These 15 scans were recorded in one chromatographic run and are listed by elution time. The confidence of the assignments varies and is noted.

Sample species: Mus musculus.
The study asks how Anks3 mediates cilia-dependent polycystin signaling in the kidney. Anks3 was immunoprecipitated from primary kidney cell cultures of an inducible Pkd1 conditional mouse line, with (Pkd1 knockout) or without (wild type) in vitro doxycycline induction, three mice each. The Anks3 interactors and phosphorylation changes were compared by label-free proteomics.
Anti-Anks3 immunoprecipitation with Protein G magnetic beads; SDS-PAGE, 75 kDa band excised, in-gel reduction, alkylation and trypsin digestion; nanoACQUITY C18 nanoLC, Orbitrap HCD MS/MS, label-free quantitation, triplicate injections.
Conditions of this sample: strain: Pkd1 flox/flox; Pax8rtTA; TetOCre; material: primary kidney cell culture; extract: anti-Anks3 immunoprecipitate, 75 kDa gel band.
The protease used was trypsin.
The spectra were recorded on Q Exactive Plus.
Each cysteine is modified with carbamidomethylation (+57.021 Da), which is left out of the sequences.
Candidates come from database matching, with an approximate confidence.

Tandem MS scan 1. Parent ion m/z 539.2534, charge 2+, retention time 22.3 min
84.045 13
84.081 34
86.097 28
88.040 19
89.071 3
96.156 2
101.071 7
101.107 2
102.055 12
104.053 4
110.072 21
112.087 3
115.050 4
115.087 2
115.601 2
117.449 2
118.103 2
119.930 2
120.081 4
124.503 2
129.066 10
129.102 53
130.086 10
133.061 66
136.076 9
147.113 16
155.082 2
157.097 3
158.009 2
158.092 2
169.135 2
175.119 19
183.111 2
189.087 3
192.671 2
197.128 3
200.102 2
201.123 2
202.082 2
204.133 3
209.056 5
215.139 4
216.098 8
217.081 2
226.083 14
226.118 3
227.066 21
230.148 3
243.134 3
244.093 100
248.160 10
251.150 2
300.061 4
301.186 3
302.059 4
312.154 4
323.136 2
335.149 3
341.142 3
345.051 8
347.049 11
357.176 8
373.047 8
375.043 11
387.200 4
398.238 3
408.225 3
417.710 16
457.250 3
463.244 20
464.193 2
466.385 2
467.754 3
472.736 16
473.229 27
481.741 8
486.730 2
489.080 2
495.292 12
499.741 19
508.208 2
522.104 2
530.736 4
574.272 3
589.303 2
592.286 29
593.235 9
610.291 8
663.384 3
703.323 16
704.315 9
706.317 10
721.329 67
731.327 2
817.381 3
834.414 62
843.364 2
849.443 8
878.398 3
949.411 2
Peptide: DQLEECRK
Estimated confidence: 99%
Calculated monoisotopic mass: 1076.4921 Da
Assignments: 244.093 is b2, 721.329 is y5, 834.414 is y6, 129.102 is y1-H2O, 84.081 is Imm-K-NH3, 592.286 is y4, 86.097 is Imm-L/I, 473.229 is y7-NH3^2+, 227.066 is b2-NH3, 463.244 is y3, 88.040 is a1, 417.710 is y6^2+, 472.736 is y7-H2O^2+, 147.113 is y1, 703.323 is y5-H2O, 226.083 is b2-H2O, 84.045 is Imm-E-H2O, 102.055 is Imm-E, 130.086 is y1-NH3, 357.176 is b3, 481.741 is y7^2+, 216.098 is a2, 101.071 is Imm-Q, 530.736 is p-NH3^2+, 215.139 is int LE-CO, 574.272 is y4-H2O, 243.134 is int LE, 817.381 is y6-NH3, 112.087 is Imm-R-NH3, 101.107 is Imm-K

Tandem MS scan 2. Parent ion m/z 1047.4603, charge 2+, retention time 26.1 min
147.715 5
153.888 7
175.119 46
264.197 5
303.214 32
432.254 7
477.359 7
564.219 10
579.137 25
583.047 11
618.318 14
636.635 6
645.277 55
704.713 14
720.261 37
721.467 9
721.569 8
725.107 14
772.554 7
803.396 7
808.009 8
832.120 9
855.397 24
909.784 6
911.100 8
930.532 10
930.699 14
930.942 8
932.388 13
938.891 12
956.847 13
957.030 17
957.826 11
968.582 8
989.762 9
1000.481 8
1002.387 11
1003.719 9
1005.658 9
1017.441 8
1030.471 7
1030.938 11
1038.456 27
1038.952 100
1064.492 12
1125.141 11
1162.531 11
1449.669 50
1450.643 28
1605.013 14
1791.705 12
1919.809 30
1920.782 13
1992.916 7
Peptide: RMQNDSAENETAEGEEKR
Estimated confidence: 90%
Calculated monoisotopic mass: 2092.9080 Da
Assignments: 1038.952 is p-NH3^2+, 645.277 is b5, 175.119 is y1, 303.214 is y2, 1919.809 is b17, 1038.456 is p-H2O^2+, 618.318 is y5, 1920.782 is y17-NH3, 932.388 is b8, 1791.705 is b16, 1162.531 is y10, 1030.471 is y9-H2O, 432.254 is y3

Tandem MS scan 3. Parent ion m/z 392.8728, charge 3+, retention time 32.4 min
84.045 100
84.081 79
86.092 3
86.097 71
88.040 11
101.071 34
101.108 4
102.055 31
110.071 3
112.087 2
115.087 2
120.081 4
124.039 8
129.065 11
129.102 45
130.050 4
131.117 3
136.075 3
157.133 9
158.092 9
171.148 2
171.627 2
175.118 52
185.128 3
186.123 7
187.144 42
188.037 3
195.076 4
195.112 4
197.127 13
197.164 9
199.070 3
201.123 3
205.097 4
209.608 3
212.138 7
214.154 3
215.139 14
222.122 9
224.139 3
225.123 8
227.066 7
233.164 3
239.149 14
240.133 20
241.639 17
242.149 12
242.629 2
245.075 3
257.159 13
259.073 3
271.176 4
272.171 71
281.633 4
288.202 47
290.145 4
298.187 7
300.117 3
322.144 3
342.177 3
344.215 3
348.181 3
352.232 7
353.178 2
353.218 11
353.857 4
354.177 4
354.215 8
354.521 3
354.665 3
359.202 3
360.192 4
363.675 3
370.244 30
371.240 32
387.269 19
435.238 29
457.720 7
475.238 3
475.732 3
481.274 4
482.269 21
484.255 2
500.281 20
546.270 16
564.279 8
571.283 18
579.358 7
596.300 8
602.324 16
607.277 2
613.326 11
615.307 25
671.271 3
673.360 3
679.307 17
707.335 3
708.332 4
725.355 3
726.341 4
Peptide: KQLQDEM(ox)LR
Estimated confidence: 99%
Calculated monoisotopic mass: 1175.5969 Da
Assignments: 84.045 is Imm-E-H2O, 84.081 is Imm-K-NH3, 86.097 is Imm-L/I, 175.118 is y1, 288.202 is y2, 101.071 is Imm-Q, 371.240 is y3-CH4SO, 102.055 is Imm-E, 370.244 is b3, 435.238 is y3, 615.307 is y5-CH4SO, 240.133 is b2-NH3, 500.281 is y4-CH4SO, 679.307 is y5, 546.270 is y4-H2O, 239.149 is b2-H2O, 257.159 is b2, 88.040 is Imm-D, 613.326 is b5, 353.218 is b3-NH3, 158.092 is y1-NH3, 564.279 is y4, 596.300 is b5-NH3, 352.232 is b3-H2O, 481.274 is b4-NH3, 271.176 is y2-NH3, 120.081 is b2-H2O^2+, 101.108 is a1, 209.608 is y3-NH3^2+, 112.087 is Imm-R-NH3

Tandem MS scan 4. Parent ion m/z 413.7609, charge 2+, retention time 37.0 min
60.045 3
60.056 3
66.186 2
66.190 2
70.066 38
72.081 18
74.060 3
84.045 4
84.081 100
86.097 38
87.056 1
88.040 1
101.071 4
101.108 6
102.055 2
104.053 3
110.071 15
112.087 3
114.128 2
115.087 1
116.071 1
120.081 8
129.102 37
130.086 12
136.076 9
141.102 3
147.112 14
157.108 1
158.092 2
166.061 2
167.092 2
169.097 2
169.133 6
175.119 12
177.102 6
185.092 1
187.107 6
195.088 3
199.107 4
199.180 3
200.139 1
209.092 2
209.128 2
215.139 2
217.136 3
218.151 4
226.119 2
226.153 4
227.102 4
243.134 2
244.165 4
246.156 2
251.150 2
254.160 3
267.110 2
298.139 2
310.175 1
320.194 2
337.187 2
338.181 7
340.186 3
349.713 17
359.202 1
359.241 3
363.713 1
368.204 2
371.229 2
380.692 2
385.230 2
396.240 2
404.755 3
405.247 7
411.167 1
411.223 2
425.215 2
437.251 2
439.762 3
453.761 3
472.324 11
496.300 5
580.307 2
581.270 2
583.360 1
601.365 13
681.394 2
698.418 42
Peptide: KPELLAR
Estimated confidence: 99%
Calculated monoisotopic mass: 825.5072 Da
Assignments: 84.081 is Imm-K-NH3, 698.418 is y6, 70.066 is Imm-P, 86.097 is Imm-L/I, 349.713 is y6^2+, 601.365 is y5, 175.119 is y1, 472.324 is y4, 405.247 is p-NH3^2+, 101.108 is a1, 84.045 is Imm-E-H2O, 226.153 is b2, 340.186 is int PEL, 404.755 is p-H2O^2+, 112.087 is Imm-R-NH3, 359.241 is y3, 102.055 is Imm-E, 158.092 is y1-NH3, 246.156 is y2, 337.187 is b3-H2O, 209.128 is b2-NH3, 681.394 is y6-NH3, 157.108 is y1-H2O, 583.360 is y5-H2O

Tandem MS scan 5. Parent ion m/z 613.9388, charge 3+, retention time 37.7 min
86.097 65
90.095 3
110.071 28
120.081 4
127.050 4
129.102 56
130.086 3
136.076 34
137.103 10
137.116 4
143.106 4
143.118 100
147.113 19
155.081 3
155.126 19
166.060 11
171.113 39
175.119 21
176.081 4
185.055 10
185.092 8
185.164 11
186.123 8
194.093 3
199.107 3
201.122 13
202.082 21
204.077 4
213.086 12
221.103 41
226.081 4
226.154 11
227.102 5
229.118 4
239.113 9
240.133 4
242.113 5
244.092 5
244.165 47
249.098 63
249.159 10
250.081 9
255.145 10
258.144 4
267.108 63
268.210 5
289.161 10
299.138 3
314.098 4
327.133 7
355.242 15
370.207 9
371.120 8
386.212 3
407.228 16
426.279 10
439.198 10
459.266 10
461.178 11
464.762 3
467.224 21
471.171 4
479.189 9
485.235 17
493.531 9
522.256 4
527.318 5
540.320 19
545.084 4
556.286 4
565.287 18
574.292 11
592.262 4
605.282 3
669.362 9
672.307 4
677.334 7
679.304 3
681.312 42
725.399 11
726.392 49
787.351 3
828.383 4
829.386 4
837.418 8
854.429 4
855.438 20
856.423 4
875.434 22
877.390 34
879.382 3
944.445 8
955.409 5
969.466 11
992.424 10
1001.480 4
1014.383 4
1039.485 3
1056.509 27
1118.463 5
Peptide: EHPDPGSKDPEEDYPK
Estimated confidence: 99%
Calculated monoisotopic mass: 1838.7959 Da
Assignments: 267.108 is b2, 249.098 is b2-H2O, 129.102 is y1-H2O, 244.165 is y2, 681.312 is y12^2+, 136.076 is Imm-Y, 877.390 is y7, 110.071 is Imm-H, 147.113 is y1, 485.235 is int PGSKD, 407.228 is y3, 461.178 is b4-H2O, 226.154 is y2-H2O, 439.198 is y7^2+, 992.424 is y8, 479.189 is b4, 370.207 is int PGSK, 239.113 is a2, 242.113 is int PGS, 471.171 is int DPEE, 522.256 is y4, 672.307 is y12-H2O^2+, 787.351 is y14^2+, 130.086 is y1-NH3

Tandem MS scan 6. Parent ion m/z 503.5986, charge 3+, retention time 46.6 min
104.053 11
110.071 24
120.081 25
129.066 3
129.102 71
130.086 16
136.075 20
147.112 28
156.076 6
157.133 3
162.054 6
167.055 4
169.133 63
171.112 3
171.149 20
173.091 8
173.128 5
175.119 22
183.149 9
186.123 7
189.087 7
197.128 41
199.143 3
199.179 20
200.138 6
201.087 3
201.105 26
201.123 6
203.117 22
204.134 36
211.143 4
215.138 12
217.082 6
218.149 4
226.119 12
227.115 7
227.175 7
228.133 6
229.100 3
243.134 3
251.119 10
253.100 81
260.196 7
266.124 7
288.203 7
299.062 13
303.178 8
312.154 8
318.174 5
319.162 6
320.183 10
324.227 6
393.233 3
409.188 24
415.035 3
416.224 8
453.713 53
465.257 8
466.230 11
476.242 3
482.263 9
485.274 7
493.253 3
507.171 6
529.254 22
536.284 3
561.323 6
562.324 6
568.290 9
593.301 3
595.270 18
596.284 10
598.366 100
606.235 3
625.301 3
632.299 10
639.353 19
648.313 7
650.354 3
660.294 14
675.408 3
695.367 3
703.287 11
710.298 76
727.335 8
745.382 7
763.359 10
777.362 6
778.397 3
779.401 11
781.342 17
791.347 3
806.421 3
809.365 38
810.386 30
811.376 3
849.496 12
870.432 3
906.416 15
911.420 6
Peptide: M(ox)RPQMPIHQNLK
Estimated confidence: 90%
Not ruled out: MRPQM(ox)PIHQNLK, 10%
Calculated monoisotopic mass: 1507.7752 Da
Assignments (best match): 129.102 is y1-H2O, 147.112 is y1, 201.105 is b3^2+, 110.071 is Imm-H, 529.254 is b4, 639.353 is y5, 130.086 is y1-NH3, 660.294 is b5, 849.496 is y7, 104.053 is Imm-M, 320.183 is y5^2+, 632.299 is a5, 482.263 is y8-NH3^2+, 465.257 is b4-CH4SO, 485.274 is y4-NH3, 260.196 is y2, 870.432 is b7, 625.301 is b10^2+

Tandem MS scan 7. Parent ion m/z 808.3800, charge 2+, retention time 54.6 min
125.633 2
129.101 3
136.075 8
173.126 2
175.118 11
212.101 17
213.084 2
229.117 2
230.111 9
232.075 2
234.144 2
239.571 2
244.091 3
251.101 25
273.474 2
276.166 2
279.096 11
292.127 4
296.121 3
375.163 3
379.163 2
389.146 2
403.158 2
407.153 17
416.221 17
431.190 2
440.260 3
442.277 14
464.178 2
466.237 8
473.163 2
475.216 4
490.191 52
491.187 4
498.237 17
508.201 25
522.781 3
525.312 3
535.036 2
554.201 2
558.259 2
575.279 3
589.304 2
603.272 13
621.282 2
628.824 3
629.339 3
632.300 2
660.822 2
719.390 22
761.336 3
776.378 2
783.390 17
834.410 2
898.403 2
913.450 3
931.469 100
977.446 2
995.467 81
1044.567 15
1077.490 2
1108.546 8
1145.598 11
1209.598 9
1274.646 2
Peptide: DYQTLPDGHM(ox)PAVR
Estimated confidence: 99%
Calculated monoisotopic mass: 1614.7460 Da
Assignments: 931.469 is y9-CH4SO, 995.467 is y9, 490.191 is b4-H2O, 508.201 is b4, 251.101 is a2, 719.390 is y7-CH4SO, 407.153 is b3, 783.390 is y7, 212.101 is int QT-H2O, 498.237 is y9^2+, 442.277 is y4, 603.272 is b5-H2O, 279.096 is b2, 1145.598 is y11-CH4SO, 175.118 is y1, 230.111 is int QT, 1209.598 is y11, 466.237 is y9-CH4SO^2+, 1108.546 is y10, 136.075 is Imm-Y, 292.127 is int YQ, 525.312 is y5-CH4SO, 660.822 is y12-NH3^2+, 213.084 is int PD, 977.446 is y9-H2O, 776.378 is p-CH4SO^2+, 621.282 is b5, 554.201 is int PDGHM(ox), 589.304 is y5, 389.146 is b3-H2O, 379.163 is a3

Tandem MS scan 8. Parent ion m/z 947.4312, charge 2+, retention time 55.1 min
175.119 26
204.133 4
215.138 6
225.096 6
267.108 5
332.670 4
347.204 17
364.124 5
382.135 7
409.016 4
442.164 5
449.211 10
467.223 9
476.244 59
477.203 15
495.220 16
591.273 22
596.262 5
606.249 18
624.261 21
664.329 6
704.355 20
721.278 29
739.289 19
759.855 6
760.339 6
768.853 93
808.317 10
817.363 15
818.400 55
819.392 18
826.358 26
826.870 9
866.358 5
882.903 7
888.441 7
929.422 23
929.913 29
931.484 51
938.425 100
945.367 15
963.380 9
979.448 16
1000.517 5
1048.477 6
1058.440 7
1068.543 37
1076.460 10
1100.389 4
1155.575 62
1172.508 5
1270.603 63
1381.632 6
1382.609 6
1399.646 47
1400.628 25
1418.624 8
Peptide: ELDHEDSHLNLDETAR
Estimated confidence: 99%
Calculated monoisotopic mass: 1892.8500 Da
Assignments: 938.425 is p-H2O^2+, 768.853 is y13^2+, 1270.603 is y11, 1155.575 is y10, 476.244 is y4, 818.400 is y7, 931.484 is y8, 1399.646 is y12, 1068.543 is y9, 721.278 is b6-H2O, 175.119 is y1, 591.273 is y5, 624.261 is b5, 704.355 is y6, 739.289 is b6, 606.249 is b5-H2O, 347.204 is y3, 495.220 is b4, 817.363 is y14-H2O^2+, 945.367 is b8-H2O, 1076.460 is b9, 808.317 is b7-H2O, 467.223 is a4, 963.380 is b8, 1418.624 is b12, 382.135 is int DHE, 882.903 is y15^2+, 760.339 is y13-NH3^2+, 1382.609 is y12-NH3, 759.855 is y13-H2O^2+, 215.138 is a2, 225.096 is int SH, 1381.632 is y12-H2O, 267.108 is int HE, 364.124 is int DHE-H2O

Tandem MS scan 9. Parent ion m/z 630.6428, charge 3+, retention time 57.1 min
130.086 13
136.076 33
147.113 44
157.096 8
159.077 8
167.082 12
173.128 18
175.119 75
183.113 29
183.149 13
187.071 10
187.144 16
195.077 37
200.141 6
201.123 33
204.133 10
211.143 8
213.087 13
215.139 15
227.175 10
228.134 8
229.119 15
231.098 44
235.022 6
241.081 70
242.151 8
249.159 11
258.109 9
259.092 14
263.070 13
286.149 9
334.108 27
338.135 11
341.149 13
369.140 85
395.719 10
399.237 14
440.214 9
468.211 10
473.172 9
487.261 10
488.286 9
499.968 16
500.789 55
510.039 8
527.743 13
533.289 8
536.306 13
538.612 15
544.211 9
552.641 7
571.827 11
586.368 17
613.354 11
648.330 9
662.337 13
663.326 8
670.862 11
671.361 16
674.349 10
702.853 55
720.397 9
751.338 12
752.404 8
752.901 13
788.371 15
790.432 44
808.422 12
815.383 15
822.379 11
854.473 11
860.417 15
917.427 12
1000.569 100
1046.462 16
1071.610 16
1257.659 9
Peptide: EEQVM(ox)DAAPIKEEGSLK
Estimated confidence: 99%
Calculated monoisotopic mass: 1888.9088 Da
Assignments: 1000.569 is y9, 369.140 is b3-H2O, 241.081 is b2-H2O, 702.853 is y13^2+, 500.789 is y9^2+, 790.432 is y7, 147.113 is y1, 231.098 is a2, 201.123 is int SL, 183.113 is int SL-H2O, 334.108 is int M(ox)DA, 173.128 is int SL-CO, 671.361 is y13-CH4SO^2+ isotope, 1071.610 is y10, 259.092 is b2, 263.070 is int M(ox)D, 536.306 is y10^2+, 752.901 is y14^2+ isotope, 183.149 is int PI-CO, 662.337 is y6, 130.086 is y1-NH3, 670.862 is y13-CH4SO^2+, 571.827 is y11^2+, 187.071 is int DA, 468.211 is b4-H2O, 395.719 is y7^2+, 258.109 is int EQ, 1257.659 is y12, 752.404 is y14^2+, 159.077 is int DA-CO, 228.134 is int QV, 533.289 is y5, 211.143 is int PI, 200.141 is int QV-CO

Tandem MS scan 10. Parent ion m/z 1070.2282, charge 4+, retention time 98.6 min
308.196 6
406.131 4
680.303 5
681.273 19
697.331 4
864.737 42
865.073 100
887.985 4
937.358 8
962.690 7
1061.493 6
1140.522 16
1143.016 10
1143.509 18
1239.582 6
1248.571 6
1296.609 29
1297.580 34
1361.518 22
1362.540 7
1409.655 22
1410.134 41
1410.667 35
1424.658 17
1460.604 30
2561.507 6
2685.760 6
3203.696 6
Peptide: (ac)-M(ox)DTSENRPENEVPEPPLPVADQVSNDERPEGGAEEEEK
Estimated confidence: 60%
Not ruled out: something else, 40%
Assignments: 865.073 is y24^3+ isotope, 864.737 is y24^3+, 1460.604 is b12, 1296.609 is y24^2+, 1409.655 is y26^2+, 1361.518 is b11, 681.273 is b11^2+, 1143.509 is y21^2+ isotope, 1143.016 is y21^2+, 1239.582 is y23-NH3^2+, 308.196 is int PPL, 680.303 is y12^2+, 406.131 is b3

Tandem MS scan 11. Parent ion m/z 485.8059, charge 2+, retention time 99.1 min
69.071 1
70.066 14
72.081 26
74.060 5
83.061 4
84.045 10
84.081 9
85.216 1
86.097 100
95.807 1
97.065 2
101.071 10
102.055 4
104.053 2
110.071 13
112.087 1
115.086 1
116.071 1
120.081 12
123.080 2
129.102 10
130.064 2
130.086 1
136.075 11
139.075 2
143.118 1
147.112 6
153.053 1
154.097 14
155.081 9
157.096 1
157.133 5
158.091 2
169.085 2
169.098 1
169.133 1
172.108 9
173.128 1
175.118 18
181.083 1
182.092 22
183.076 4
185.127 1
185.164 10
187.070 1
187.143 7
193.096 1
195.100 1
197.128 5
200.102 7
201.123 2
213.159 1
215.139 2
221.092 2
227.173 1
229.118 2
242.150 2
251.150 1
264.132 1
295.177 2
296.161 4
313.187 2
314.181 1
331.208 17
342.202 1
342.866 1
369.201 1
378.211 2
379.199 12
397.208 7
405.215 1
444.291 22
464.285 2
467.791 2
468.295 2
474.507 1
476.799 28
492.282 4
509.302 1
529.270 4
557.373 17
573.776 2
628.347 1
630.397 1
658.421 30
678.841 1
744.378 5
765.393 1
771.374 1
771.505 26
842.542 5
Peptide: QALTLLGVR
Estimated confidence: 99%
Calculated monoisotopic mass: 969.5971 Da
Assignments: 86.097 is Imm-L/I, 658.421 is y6, 476.799 is p-H2O^2+, 72.081 is Imm-V, 771.505 is y7, 182.092 is b2-H2O, 444.291 is y4, 175.118 is y1, 331.208 is y3, 557.373 is y5, 101.071 is a1, 129.102 is int GV-CO, 84.045 is Imm-Q-NH3, 172.108 is a2, 397.208 is b4-NH3, 200.102 is b2, 187.143 is int LT-CO, 842.542 is y8, 157.133 is int AL-CO, 74.060 is Imm-T, 197.128 is int LT-H2O, 296.161 is b3-NH3, 183.076 is b2-NH3, 215.139 is int LT, 295.177 is b3-H2O, 158.091 is y1-NH3, 313.187 is b3, 112.087 is Imm-R-NH3, 157.096 is int GV, 227.173 is int LL, 185.127 is int AL, 509.302 is b5-H2O, 314.181 is y3-NH3

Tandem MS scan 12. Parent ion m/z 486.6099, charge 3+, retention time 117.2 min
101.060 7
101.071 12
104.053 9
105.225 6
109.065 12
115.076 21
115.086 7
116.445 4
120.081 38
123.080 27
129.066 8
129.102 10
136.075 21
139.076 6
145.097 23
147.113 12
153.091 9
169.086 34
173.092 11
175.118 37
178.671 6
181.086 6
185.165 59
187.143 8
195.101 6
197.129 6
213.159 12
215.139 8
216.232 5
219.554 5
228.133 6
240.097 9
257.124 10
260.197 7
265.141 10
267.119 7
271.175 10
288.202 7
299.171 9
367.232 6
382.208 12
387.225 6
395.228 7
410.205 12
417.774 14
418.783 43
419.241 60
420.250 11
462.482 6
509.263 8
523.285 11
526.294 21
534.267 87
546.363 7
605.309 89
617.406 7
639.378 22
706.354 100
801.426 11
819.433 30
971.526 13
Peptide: LVQQGLLTADMLR
Estimated confidence: 99%
Calculated monoisotopic mass: 1456.8072 Da
Assignments: 706.354 is y6, 605.309 is y5, 534.267 is y4, 419.241 is y3, 185.165 is a2, 175.118 is y1, 819.433 is y7, 145.097 is int TA-CO, 639.378 is b6, 526.294 is b5, 971.526 is y9-H2O, 101.071 is Imm-Q, 213.159 is b2, 801.426 is y7-H2O, 173.092 is int TA, 257.124 is int QQ, 271.175 is y2-NH3, 299.171 is int QGL, 104.053 is Imm-M, 509.263 is b5-NH3, 187.143 is int LT-CO, 215.139 is int LT, 288.202 is y2, 197.129 is int LT-H2O, 228.133 is int VQ

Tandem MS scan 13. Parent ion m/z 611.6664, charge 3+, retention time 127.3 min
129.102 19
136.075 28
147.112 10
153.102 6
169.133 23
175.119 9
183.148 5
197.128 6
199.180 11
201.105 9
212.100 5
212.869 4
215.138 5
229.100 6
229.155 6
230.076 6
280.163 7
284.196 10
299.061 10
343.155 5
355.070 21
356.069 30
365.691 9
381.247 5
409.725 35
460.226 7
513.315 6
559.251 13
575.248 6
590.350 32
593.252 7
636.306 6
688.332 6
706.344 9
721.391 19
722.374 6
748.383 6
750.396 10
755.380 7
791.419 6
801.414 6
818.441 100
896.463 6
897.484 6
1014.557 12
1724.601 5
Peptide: ILDSFTAAPVPMSTAALK
Estimated confidence: 90%
Calculated monoisotopic mass: 1831.9754 Da
Assignments: 818.441 is y8, 409.725 is y8^2+, 590.350 is y6, 169.133 is int PV-CO, 721.391 is y7, 129.102 is y1-H2O, 559.251 is int PMSTAA, 1014.557 is y10, 199.180 is a2, 147.112 is y1, 201.105 is int PM-CO, 229.100 is int PM, 801.414 is b8-H2O, 197.128 is int PV, 748.383 is b7

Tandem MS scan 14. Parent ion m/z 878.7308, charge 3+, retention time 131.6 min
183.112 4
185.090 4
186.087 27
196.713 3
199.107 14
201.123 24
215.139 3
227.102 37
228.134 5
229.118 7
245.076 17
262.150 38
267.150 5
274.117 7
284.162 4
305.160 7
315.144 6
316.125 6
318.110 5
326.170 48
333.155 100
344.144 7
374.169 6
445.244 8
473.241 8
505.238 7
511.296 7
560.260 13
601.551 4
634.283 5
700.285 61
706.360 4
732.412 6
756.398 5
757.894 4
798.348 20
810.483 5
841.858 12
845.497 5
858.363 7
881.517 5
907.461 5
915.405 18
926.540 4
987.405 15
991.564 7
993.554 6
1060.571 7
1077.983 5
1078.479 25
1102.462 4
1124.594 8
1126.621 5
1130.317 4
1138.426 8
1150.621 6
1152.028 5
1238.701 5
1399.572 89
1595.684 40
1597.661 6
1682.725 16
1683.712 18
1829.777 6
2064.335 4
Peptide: NAFFPEVFSPVPAEDESHEQDSR
Estimated confidence: 99%
Calculated monoisotopic mass: 2633.1670 Da
Assignments: 333.155 is b3, 1399.572 is y12, 700.285 is y12^2+, 326.170 is int PEV, 1595.684 is y14, 262.150 is y2, 227.102 is int PE, 186.087 is b2, 201.123 is int EV-CO, 798.348 is y14^2+, 915.405 is y16^2+, 245.076 is int ED, 1682.725 is y15, 987.405 is y8, 199.107 is int PE-CO, 560.260 is b5-NH3, 841.858 is y15^2+, 473.241 is int FPEV, 858.363 is y7, 229.118 is int EV, 505.238 is y4, 305.160 is a3, 316.125 is b3-NH3, 315.144 is b3-H2O, 1829.777 is y16, 374.169 is int FPE, 634.283 is y5, 1077.983 is y19^2+, 185.090 is int SP

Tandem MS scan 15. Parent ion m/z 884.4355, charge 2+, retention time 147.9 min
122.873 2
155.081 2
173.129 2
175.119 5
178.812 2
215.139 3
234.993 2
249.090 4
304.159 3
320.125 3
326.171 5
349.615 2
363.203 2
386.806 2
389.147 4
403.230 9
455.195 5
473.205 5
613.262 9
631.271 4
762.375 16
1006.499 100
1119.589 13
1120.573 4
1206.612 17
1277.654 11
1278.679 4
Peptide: ELTM(ox)ASLPFPFDVER
Estimated confidence: 99%
Calculated monoisotopic mass: 1766.8549 Da
Assignments: 1006.499 is b9, 1206.612 is y10, 762.375 is b7, 1119.589 is y9, 1277.654 is y11, 403.230 is y3, 175.119 is y1, 326.171 is b3-H2O, 473.205 is b4-H2O, 631.271 is b6-H2O, 249.090 is int TM(ox), 320.125 is int TM(ox)A, 304.159 is y2, 215.139 is a2